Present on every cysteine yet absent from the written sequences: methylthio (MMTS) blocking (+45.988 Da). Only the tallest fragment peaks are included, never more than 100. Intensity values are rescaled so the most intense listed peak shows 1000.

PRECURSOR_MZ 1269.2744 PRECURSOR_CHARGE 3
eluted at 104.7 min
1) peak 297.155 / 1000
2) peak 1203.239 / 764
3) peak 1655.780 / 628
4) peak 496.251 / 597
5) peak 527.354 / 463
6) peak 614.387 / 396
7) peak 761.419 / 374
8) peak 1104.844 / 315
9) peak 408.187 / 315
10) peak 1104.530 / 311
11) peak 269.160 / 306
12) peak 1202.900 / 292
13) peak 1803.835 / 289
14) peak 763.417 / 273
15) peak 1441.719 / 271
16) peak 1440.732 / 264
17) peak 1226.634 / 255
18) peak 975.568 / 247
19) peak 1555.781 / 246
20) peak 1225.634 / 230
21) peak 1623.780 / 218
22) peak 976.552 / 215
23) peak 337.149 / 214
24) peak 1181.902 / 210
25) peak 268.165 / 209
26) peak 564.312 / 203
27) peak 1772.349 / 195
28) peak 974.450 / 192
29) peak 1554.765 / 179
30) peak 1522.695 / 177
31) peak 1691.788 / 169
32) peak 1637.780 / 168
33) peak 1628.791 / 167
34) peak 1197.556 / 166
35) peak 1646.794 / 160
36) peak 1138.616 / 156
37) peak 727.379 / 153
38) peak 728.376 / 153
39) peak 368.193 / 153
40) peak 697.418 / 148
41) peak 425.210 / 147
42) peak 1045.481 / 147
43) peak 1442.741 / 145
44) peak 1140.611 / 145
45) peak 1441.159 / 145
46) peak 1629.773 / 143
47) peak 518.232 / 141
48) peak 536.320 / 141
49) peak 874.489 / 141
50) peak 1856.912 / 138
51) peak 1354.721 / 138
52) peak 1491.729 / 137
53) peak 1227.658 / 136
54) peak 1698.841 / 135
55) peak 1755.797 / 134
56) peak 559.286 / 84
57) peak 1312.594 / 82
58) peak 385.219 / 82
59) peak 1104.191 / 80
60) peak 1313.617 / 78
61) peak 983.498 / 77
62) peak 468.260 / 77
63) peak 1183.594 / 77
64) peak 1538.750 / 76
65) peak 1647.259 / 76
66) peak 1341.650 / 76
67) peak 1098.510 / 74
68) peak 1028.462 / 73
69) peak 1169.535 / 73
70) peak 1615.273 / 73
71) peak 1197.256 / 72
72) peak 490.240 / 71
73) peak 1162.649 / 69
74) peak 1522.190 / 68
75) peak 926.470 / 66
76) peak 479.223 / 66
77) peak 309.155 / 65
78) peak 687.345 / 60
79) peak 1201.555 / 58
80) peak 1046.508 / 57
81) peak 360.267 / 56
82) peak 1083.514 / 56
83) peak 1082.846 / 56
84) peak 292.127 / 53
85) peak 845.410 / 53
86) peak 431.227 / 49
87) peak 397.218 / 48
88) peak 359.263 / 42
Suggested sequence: AQPGAAPGIYQQSAEASSSQGTAANSQSYTIM[+15.9949]SPAVLK with a sodium ion in place of a proton (+21.982 Da); the site is not settled
Assignment confidence: 0.40
Lower-ranked matches: anything else - 0.60
Neutral mass: 3804.801 Da
Peaks accounted for: 359.263 y(3); 527.354 y(5); 614.387 y(6); 761.419 y(7); 975.568 y(9); 1138.616 y(10); 1225.634 y(11); 1440.732 y(13); 1554.765 y(14); 1312.594 y(26)^2+; 1522.190 y(29)^2+; 1655.780 y(32)^2+; 1803.835 y(36)^2+; 1202.900 y(36)^3+; 297.155 b(3); 425.210 b(5); 496.251 b(6); 763.417 b(9); 926.470 b(10); 697.418 y(7)-64; 983.498 y(19)-17^2+; 1623.780 y(32)-64^2+; 1646.794 y(32)-18^2+; 1647.259 y(32)-17^2+; 337.149 b(4)-17; 408.187 b(5)-17; 479.223 b(6)-17; 269.160 a(3); 397.218 a(5); 268.165 int. PGI; 292.127 int. YQ; 431.227 int. PGIY; 559.286 int. PGIYQ; 687.345 int. PGIYQQ; 1203.239 y(36)^3+ M+1; 1226.634 y(11) M+1; 1522.695 y(29)^2+ M+1; 1555.781 y(14) M+1

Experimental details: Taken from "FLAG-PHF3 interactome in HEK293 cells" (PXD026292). Species sampled: Homo sapiens. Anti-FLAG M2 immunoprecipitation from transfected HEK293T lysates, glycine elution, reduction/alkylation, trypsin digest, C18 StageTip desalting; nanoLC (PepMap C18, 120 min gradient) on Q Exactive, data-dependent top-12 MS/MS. The sample: strain: HEK293T; material: cells (anti-FLAG immunoprecipitate); time: 48 h after transfection; extract: glycine eluate, trypsin digest. Digestion: trypsin. Tandem mass spectra were obtained on Q Exactive by means of HCD fragmentation.